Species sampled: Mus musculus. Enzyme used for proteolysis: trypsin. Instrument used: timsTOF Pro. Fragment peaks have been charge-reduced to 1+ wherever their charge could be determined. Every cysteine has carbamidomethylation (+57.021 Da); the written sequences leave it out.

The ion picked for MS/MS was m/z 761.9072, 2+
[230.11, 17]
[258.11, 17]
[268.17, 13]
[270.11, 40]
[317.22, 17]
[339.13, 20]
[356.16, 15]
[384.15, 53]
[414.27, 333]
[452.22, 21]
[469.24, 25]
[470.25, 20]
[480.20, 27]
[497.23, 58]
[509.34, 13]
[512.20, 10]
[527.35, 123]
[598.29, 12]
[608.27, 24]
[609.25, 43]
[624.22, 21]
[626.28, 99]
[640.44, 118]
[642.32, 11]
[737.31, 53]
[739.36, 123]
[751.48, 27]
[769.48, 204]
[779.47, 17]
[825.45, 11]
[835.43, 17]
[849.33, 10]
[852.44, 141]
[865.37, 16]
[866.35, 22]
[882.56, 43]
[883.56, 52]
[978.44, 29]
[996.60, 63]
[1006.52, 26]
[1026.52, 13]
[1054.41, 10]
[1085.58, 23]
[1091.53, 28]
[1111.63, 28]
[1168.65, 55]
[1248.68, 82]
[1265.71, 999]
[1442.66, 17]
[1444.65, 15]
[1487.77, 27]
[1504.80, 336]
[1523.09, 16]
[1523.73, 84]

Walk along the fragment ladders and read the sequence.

In neutral form, the 2+ precursor at m/z 761.9072 has a mass of 1521.800 Da.

y series from the C-terminal end, starting value H2O + H+ (19.018):
y? 317.22: +298.20 = a gap that this step does not resolve
y? 414.27: +97.05 = P
y? 527.35: +113.08 = L/I
y? 640.44: +113.09 = L/I
y? 769.48: +129.04 = E
y? 882.56: +113.08 = L/I
y? 996.60: +114.04 = N
y? 1111.63: +115.03 = D
y? 1168.65: +57.02 = G
y? 1265.71: +97.06 = P
Beyond the last y ion, up to the whole peptide (MH+): 257.10 = a gap (could be A + W, or C(+57.02) + P, or E + Q, in either order)

Sequence with mass gaps: {257.10}PGDNLELLP{298.20}. L is written for L/I.

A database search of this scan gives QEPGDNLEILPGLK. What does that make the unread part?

257.10 Da is QE, whose residues add up to 257.101.
298.20 Da is GLK, whose residues add up to 298.200.
Calculated mass 1521.804 Da; observed 1521.800 Da.

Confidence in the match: firm
Marked peaks:
y3 317.22
y4 414.27
y5 527.35
y6 640.44
y7 769.48
y8 882.56
y9 996.60
y10 1111.63
y11 1168.65
y12 1265.71
b2 258.11
y12-NH3 1248.68
b6-NH3 624.22
b7-NH3 737.31
b8-H2O 865.37
b8-NH3 866.35
b9-H2O 978.44
b10-H2O 1091.53
a2 230.11
int(LPG) 268.17
int(PGD) 270.11
int(PGDN) 384.15
int(PGDNL) 497.23
int(PGDNLE) 626.28